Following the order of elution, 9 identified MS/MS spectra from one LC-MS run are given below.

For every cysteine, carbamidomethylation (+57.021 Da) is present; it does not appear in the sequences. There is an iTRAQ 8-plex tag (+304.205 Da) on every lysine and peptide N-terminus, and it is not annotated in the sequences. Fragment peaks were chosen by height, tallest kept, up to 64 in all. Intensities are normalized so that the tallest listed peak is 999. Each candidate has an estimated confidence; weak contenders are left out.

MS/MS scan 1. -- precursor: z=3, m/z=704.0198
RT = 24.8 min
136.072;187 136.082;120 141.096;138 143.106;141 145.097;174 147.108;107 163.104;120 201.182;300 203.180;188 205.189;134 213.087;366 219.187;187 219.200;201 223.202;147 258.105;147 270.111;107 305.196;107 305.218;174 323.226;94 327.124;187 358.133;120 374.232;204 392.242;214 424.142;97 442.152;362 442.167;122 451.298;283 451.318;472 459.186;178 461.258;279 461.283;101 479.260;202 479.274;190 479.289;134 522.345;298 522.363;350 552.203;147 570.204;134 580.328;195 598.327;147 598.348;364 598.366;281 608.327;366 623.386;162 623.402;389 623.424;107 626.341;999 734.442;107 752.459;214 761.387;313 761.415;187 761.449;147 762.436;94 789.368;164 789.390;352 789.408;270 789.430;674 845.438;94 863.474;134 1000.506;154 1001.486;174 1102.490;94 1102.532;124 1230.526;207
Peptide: SSFYPDGGDQETAK, probability 0.99
Precursor error: -4.7 ppm | Organism: Felis catus | Order not fixed by the main ion series: P5-D6, G7-Q10
Fragment annotation: 451.318 [y1], 522.363 [y2], 623.402 [y3], 752.459 [y4], 392.242 [b1], 479.274 [b2], 626.341 [b3], 789.408 [b4], 1001.486 [b6], 734.442 [y4-H2O], 863.474 [y5-NH3], 461.258 [b2-H2O], 608.327 [b3-H2O], 598.348 [a3], 761.415 [a4], 270.111 [internal PDG], 358.133 [internal GGDQ]

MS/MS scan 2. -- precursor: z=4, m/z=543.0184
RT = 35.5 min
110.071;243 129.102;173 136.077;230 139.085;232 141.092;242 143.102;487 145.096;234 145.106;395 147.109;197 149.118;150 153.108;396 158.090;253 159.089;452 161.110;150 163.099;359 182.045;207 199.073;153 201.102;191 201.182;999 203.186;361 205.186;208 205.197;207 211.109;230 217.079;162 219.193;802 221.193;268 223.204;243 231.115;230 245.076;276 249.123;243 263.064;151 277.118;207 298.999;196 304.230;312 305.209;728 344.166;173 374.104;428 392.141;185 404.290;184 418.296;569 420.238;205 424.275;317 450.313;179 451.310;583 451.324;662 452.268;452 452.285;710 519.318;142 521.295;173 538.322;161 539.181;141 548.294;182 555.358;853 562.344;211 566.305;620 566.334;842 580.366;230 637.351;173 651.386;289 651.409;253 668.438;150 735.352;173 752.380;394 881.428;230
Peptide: FNADEFEDM[Oxidation]VAEK, probability 0.99
Precursor error: -5.2 ppm | Organism: Felis catus | Order not fixed by the main ion series: F6-V10
Fragment annotation: 451.324 [y1], 580.366 [y2], 651.409 [y3], 452.285 [b1], 566.334 [b2], 637.351 [b3], 752.380 [b4], 881.428 [b5], 562.344 [y2-H2O], 735.352 [b4-NH3], 538.322 [a2]

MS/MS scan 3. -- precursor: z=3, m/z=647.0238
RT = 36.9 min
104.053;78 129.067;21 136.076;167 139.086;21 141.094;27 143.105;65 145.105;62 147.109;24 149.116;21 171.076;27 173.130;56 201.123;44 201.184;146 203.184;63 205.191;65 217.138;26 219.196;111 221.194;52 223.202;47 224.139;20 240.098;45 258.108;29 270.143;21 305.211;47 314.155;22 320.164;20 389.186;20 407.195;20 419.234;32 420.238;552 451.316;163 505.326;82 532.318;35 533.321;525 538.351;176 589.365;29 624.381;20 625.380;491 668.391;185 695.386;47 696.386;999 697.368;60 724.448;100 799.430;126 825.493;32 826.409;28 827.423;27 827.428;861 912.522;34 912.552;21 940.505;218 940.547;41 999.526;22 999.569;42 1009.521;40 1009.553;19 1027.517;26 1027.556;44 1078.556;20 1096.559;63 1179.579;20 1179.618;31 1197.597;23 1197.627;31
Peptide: DIYMLSSTVSSK, probability 0.99
Precursor error: -5.0 ppm | Organism: Felis catus | Order not fixed by the main ion series: none
Fragment annotation: 451.316 [y1], 538.351 [y2], 625.380 [y3], 724.448 [y4], 825.493 [y5], 912.522 [y6], 999.569 [y7], 420.238 [b1], 533.321 [b2], 696.386 [b3], 827.428 [b4], 940.505 [b5], 1027.556 [b6], 1009.521 [b6-H2O], 1096.559 [b7-H2O], 1197.627 [b8-H2O], 505.326 [a2], 668.391 [a3], 799.430 [a4], 173.130 [internal LS-CO], 201.123 [internal LS], 104.053 [imm M], 136.076 [imm Y], 305.211 [intact tag]

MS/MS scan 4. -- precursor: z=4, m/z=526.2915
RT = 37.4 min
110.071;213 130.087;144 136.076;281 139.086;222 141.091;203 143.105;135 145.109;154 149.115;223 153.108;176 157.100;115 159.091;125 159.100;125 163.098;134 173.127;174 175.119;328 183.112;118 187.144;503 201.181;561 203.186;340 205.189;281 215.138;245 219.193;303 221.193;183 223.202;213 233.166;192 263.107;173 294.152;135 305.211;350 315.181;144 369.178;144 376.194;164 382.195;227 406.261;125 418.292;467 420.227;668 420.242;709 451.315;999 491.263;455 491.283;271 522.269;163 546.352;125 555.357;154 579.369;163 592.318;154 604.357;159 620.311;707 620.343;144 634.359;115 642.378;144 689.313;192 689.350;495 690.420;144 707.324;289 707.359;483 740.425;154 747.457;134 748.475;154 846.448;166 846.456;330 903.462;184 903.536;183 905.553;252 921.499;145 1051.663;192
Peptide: DAESITLFDVQQK, probability 0.99
Precursor error: -7.0 ppm | Organism: Felis catus | Order not fixed by the main ion series: I5-T6, L7-Q11
Fragment annotation: 451.315 [y1], 579.369 [y2], 420.242 [b1], 491.283 [b2], 620.311 [b3], 707.359 [b4], 921.499 [b6], 690.420 [y3-NH3], 903.536 [y5-H2O], 689.350 [b4-H2O], 903.462 [b6-H2O], 592.318 [a3]

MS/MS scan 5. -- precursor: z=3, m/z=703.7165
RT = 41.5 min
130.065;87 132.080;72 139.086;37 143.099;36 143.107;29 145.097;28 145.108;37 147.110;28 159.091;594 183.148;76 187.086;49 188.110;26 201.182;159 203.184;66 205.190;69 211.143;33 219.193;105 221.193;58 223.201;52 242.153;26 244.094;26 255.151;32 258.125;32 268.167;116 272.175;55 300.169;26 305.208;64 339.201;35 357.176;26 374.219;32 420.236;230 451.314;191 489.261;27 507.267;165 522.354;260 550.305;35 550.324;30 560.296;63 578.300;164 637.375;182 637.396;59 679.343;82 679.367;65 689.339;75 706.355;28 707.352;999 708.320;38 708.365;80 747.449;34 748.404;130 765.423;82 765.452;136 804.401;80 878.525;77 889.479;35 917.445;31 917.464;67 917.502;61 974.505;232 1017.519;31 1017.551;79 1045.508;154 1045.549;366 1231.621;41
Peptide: DSAEPLGAWLQDAK, probability 0.99
Precursor error: -4.1 ppm | Organism: Felis catus | Order not fixed by the main ion series: none
Fragment annotation: 451.314 [y1], 522.354 [y2], 637.375 [y3], 765.452 [y4], 878.525 [y5], 420.236 [b1], 507.267 [b2], 578.300 [b3], 707.352 [b4], 804.401 [b5], 917.502 [b6], 974.505 [b7], 1045.549 [b8], 1231.621 [b9], 748.404 [y4-NH3], 374.219 [y4-H2O^2+], 489.261 [b2-H2O], 560.296 [b3-H2O], 689.339 [b4-H2O], 550.305 [a3], 1017.551 [a8], 183.148 [internal PL-CO], 211.143 [internal PL], 244.094 [internal QD], 272.175 [internal WL-CO], 300.169 [internal WL], 339.201 [internal PLGA], 357.176 [internal LQD], 159.091 [imm W]

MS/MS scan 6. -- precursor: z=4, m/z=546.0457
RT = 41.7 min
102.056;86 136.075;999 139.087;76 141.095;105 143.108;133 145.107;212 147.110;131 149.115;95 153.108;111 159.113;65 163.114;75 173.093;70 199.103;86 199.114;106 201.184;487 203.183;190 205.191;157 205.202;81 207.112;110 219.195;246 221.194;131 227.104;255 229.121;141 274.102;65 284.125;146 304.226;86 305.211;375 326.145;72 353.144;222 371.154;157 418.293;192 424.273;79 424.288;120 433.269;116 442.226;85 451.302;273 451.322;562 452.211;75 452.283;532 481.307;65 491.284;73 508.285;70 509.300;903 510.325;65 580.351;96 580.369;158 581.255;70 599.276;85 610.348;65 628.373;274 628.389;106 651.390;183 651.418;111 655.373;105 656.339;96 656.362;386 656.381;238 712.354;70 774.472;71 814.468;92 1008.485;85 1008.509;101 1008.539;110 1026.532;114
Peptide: FGFPEGSVELYAEK, probability 0.99
Precursor error: -3.6 ppm | Organism: Felis catus | Order not fixed by the main ion series: P4-S7, V8-L10
Fragment annotation: 451.322 [y1], 580.369 [y2], 651.390 [y3], 814.468 [y4], 452.283 [b1], 509.300 [b2], 656.362 [b3], 1026.532 [b7], 491.284 [b2-H2O], 1008.509 [b7-H2O], 424.288 [a1], 481.307 [a2], 628.373 [a3], 227.104 [internal PE], 229.121 [internal VE], 284.125 [internal PEG], 102.056 [imm E], 136.075 [imm Y]

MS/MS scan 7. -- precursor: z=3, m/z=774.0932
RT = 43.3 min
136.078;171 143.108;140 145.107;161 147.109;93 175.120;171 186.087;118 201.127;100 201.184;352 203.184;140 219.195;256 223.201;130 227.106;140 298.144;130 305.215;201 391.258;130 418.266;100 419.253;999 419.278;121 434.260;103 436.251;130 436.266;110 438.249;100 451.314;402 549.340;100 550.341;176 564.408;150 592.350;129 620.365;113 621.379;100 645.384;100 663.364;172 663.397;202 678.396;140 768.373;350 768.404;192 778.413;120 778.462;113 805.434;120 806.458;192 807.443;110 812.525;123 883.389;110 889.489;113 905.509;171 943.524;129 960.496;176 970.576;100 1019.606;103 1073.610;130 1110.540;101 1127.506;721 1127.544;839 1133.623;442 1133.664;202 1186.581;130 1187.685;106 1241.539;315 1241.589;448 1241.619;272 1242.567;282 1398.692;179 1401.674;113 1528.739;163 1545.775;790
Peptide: WTAPEAINYGTFTIK, probability 0.90
Precursor error: -6.3 ppm | Organism: Felis catus | Order not fixed by the main ion series: W1-T2, P4-E5, G10-T11, F12-T13
Fragment annotation: 451.314 [y1], 564.408 [y2], 812.525 [y4], 970.576 [y6], 1133.664 [y7], 592.350 [b2], 663.364 [b3], 889.489 [b5], 960.496 [b6], 1073.610 [b7], 645.384 [b3-H2O], 136.078 [imm Y], 305.215 [intact tag]

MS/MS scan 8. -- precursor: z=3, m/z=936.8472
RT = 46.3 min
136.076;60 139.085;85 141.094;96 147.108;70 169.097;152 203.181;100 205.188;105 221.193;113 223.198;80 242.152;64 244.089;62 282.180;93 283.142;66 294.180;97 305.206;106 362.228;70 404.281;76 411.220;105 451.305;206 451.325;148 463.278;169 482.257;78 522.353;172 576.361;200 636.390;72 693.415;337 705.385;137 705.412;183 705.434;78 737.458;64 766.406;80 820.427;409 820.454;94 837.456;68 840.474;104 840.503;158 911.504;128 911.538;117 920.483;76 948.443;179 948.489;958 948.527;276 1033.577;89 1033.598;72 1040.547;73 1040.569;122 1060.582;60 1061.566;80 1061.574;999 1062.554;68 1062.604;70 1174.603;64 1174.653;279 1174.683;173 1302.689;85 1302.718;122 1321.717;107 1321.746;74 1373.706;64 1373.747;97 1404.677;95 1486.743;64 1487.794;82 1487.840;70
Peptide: GTLEDQIIQANPALEAFGNAK, probability 0.99
Precursor error: -2.9 ppm | Order not fixed by the main ion series: P12-L14
Fragment annotation: 451.325 [y1], 522.353 [y2], 636.390 [y3], 693.415 [y4], 840.474 [y5], 911.538 [y6], 1040.569 [y7], 1321.746 [y10], 362.228 [b1], 463.278 [b2], 576.361 [b3], 705.412 [b4], 820.427 [b5], 948.489 [b6], 1061.574 [b7], 1174.653 [b8], 1302.718 [b9], 1373.747 [b10], 1487.794 [b11], 1033.577 [a7], 169.097 [internal PA], 244.089 [internal DQ], 282.180 [internal PAL], 411.220 [internal PALE], 482.257 [internal PALEA]

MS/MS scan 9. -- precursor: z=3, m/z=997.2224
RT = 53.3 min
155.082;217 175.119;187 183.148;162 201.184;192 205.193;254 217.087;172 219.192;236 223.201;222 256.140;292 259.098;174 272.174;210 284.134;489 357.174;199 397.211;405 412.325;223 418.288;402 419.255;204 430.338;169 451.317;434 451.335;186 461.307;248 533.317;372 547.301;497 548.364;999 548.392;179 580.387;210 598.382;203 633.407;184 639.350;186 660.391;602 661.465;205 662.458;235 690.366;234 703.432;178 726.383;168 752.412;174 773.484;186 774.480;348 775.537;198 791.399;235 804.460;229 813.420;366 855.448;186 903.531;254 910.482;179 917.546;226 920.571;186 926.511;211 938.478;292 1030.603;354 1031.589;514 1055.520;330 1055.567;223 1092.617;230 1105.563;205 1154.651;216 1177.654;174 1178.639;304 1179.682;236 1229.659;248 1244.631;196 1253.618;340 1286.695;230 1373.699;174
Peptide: IDGITIGQSLAIIEYLEETRPTPR, probability 0.90
Precursor error: +0.5 ppm | Organism: Felis catus | Order not fixed by the main ion series: G3-I4, T5-I6, G7-T22
Fragment annotation: 175.119 [y1], 272.174 [y2], 1286.695 [y23^2+], 418.288 [b1], 533.317 [b2], 703.432 [b4], 917.546 [b6], 1244.631 [y10-NH3]

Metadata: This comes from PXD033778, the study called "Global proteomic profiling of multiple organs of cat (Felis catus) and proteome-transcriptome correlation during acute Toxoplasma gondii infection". The biological material was derived from Felis catus. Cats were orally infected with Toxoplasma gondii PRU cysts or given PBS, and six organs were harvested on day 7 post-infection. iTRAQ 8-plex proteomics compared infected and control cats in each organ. Conditions of this sample: time: 7 days post-infection. The digesting enzyme was trypsin. What were the spectra measured on? TripleTOF 5600.